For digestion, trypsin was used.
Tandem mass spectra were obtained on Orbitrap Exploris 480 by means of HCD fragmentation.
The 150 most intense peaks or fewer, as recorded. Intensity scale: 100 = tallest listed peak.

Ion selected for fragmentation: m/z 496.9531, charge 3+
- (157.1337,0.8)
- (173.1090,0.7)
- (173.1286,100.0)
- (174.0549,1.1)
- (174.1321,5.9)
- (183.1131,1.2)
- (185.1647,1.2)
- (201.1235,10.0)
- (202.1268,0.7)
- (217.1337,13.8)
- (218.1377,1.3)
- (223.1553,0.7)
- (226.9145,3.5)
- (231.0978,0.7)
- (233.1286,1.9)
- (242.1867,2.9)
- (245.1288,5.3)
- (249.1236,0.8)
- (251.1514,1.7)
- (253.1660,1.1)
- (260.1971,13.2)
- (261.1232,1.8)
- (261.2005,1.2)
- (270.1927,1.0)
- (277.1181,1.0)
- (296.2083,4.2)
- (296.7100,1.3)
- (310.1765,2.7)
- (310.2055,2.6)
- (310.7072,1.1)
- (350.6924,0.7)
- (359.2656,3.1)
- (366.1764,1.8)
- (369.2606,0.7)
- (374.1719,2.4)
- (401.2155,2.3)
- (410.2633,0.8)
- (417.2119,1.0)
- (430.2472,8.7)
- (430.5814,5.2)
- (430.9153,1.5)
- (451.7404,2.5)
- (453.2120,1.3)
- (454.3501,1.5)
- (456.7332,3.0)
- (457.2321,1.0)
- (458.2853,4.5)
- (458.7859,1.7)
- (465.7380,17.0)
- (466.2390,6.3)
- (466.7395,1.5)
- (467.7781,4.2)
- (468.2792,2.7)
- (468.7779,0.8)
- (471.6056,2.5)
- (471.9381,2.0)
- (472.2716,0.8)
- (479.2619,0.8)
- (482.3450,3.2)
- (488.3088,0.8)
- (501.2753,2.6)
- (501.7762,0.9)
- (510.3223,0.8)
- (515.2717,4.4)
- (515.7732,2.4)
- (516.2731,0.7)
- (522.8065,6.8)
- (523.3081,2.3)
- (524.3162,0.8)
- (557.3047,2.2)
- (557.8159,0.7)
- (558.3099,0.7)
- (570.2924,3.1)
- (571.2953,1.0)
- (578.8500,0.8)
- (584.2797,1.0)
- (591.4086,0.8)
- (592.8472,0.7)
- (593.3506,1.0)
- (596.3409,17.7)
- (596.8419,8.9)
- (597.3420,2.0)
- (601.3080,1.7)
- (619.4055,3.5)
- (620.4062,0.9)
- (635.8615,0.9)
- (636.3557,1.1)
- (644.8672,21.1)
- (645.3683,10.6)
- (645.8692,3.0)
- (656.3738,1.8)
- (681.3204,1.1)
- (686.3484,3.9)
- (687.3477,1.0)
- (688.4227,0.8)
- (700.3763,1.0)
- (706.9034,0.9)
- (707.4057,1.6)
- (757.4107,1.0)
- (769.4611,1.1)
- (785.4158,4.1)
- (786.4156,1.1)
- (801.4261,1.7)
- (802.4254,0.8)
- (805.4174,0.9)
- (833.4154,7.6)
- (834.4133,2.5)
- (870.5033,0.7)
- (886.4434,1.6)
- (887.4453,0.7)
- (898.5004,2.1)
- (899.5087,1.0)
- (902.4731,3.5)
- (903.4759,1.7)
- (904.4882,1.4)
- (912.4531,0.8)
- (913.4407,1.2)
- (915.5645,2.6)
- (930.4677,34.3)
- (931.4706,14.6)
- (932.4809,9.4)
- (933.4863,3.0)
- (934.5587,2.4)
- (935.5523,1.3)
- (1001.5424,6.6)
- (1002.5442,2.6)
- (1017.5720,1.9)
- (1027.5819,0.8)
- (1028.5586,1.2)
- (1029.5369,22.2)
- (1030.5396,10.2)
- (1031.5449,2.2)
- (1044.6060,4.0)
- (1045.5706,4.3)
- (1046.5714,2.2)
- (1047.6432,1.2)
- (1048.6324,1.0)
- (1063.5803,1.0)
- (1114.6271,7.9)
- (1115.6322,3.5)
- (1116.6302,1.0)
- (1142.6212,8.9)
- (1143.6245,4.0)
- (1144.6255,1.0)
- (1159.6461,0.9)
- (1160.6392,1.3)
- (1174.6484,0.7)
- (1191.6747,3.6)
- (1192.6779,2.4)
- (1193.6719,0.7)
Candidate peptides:
- SIPFEARVTEVLK 0.99
Mods: none; Molecular formula: C68H113N17O20; Theoretical neutral mass: 1487.8348 Da; Error: +1.8 ppm; Matched intensity: 50%; Bonds covered: 8 of 12; Neutral mass: 1487.837 Da; Residues the ladder does not order: S1-I2, A6-R7, V8-T9, L12-K13
Peaks accounted for: y2 260.1971, y3 359.2656, y4 488.3088, y6 688.4227, y8 915.5645, y8 2+ 458.2853, y9 1044.6060, y9 2+ 522.8065, y10 1191.6747, y10 2+ 596.3409, y11 2+ 644.8672, y11 3+ 430.2472, b2 201.1235, b7 801.4261, b7 2+ 401.2155, b9 1001.5424, b9 2+ 501.2753, y2-H2O 242.1867, y9-NH3 1027.5819, y10-NH3 1174.6484, y11-H2O 2+ 635.8615, y11-NH3 2+ 636.3557, b2-H2O 183.1131, a2 173.1286, PF-CO internal 217.1337, TE internal 231.0978, PF internal 245.1288, FE-CO internal 249.1236, FE internal 277.1181, PFE internal 374.1719, PFEAR internal 601.3080, PFEARV internal 700.3763, a2 isotope 174.1321, b2 isotope 202.1268, PF-CO internal isotope 218.1377, y2 isotope 261.2005, y11 3+ isotope 430.5814, y11 3+ 2nd isotope 430.9153, y8 2+ isotope 458.7859, b9 2+ isotope 501.7762, y9 2+ isotope 523.3081, y10 2+ isotope 596.8419, y10 2+ 2nd isotope 597.3420, y11 2+ isotope 645.3683, y11 2+ 2nd isotope 645.8692, b7 isotope 802.4254, b9 isotope 1002.5442, y10 isotope 1192.6779, y10 2nd isotope 1193.6719